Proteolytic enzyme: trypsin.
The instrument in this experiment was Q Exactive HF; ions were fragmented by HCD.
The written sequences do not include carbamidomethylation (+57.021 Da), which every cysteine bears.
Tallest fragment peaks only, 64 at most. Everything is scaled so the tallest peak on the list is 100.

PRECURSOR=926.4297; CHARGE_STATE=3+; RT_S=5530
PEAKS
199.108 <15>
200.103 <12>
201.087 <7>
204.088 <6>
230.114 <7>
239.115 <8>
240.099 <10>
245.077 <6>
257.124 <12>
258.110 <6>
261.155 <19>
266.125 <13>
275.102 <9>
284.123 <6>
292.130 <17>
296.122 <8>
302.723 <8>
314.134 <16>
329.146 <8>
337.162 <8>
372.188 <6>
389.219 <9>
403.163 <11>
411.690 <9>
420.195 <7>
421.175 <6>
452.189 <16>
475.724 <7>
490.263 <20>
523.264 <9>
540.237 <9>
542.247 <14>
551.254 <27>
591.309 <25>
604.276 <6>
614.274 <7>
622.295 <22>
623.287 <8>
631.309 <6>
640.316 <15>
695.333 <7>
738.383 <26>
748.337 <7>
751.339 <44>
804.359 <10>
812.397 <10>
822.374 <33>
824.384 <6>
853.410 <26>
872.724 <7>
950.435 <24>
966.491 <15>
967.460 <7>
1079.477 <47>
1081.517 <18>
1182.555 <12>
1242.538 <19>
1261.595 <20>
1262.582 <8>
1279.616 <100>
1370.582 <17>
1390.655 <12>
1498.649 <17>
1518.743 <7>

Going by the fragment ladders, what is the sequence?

The precursor has m/z 926.4297 and charge 3+, which gives a neutral mass of 2776.267 Da.

Series: y; read from: C-terminus; start: water plus a proton (19.018):
y? 261.155: +242.137 = possibly E + L/I, or K + N (order not shown)
y? 389.219: +128.064 = Q
y? 490.263: +101.044 = T
y? 591.309: +101.046 = T
y? 738.383: +147.074 = F
y? 853.410: +115.027 = D
y? 966.491: +113.081 = L/I
y? 1081.517: +115.026 = D
y? 1182.555: +101.038 = T
y? 1279.616: +97.061 = P
Spacing between the final y ion and MH+: 1497.66 = residues not identified by this step

The b series is read from the N-terminus and starts from a proton (1.007):
b? 266.125: +265.118 = possibly H + Q (order not shown)
b? 337.162: +71.037 = A
b? 452.189: +115.027 = D
b? 551.254: +99.065 = V
b? 622.295: +71.041 = A
b? 751.339: +129.044 = E
b? 822.374: +71.035 = A
b? 950.435: +128.061 = Q
b? 1079.477: +129.042 = E
b? 1242.538: +163.061 = Y
b? 1370.582: +128.044 = Q
b? 1498.649: +128.067 = Q

Partial sequence: <gap 265.118>ADVAEAQEYQQPTDLDFTTQ<gap 242.137>. Mass does not tell L from I, so L stands for either.

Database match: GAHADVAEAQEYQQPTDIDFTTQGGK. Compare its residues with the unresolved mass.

GAH accounts for the 265.118 gap (calc. 265.117).
GGK accounts for the 242.137 gap (calc. 242.138).
The whole peptide comes to 2776.258 Da, against 2776.267 measured.

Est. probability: 0.99
Ion assignments: internal PT = 199.108 | internal AQ = 200.103 | internal AE = 201.087 | internal TQ = 230.114 | internal QE-H2O = 240.099 | internal QQ = 257.124 | internal QE = 258.110 | y3 = 261.155 | b3 = 266.125 | internal YQ = 292.130 | internal PTD-H2O = 296.122 | internal PTD = 314.134 | internal EAQ = 329.146 | b4 = 337.162 | y4-NH3 = 372.188 | y4 = 389.219 | internal QEY-H2O = 403.163 | b9(2+) = 411.690 | internal QEY = 421.175 | b5 = 452.189 | b10(2+) = 475.724 | y5 = 490.263 | a6 = 523.264 | b11(2+) = 540.237 | internal PTDID = 542.247 | b6 = 551.254 | y6 = 591.309 | b7 = 622.295 | y12-H2O(2+) = 631.309 | y12(2+) = 640.316 | y13-H2O(2+) = 695.333 | y7 = 738.383 | b8 = 751.339 | b9-H2O = 804.359 | b9 = 822.374 | y8 = 853.410 | b10 = 950.435 | y9 = 966.491 | b11 = 1079.477 | y10 = 1081.517 | y11 = 1182.555 | b12 = 1242.538 | y12-H2O = 1261.595 | y12-NH3 = 1262.582 | y12 = 1279.616 | b13 = 1370.582 | y13-NH3 = 1390.655 | b14 = 1498.649